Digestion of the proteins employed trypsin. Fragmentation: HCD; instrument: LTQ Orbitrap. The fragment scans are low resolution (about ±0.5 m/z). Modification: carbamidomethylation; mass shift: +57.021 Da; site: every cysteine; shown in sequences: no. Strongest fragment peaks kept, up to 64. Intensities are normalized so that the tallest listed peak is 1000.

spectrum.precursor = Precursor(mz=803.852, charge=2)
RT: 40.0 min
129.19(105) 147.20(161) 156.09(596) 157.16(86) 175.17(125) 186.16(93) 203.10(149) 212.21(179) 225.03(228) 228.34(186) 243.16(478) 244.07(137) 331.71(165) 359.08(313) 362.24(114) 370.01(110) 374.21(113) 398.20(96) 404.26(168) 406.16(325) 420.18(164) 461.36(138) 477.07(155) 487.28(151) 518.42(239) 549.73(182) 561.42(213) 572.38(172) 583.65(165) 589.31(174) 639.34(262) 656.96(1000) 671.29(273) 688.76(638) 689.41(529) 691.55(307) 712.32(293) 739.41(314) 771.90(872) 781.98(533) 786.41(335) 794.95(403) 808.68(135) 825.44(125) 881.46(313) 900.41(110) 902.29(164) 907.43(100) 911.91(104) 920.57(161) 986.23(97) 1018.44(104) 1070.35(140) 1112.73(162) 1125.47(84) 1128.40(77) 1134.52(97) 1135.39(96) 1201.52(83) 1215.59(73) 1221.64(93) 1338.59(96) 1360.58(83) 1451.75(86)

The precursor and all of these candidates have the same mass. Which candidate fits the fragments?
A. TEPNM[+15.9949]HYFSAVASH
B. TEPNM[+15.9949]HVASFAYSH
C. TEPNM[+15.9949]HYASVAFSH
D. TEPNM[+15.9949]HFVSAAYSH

Candidate B, TEPNM[+15.9949]HVASFAYSH. Series b and y, matched ions: 9 for A, 13 for B, 9 for C and 11 for D.

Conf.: 98%
Annotated peaks:
ion	m/z
y(1)	156.09
a(2)	203.10
y(2)-H2O	225.03
y(2)	243.16
y(3)	406.16
b(5)	589.31
y(12)²⁺	688.76
p-H2O²⁺	794.95
b(7)	825.44
y(8)	881.46
y(9)	1018.44
b(11)	1201.52
b(13)	1451.75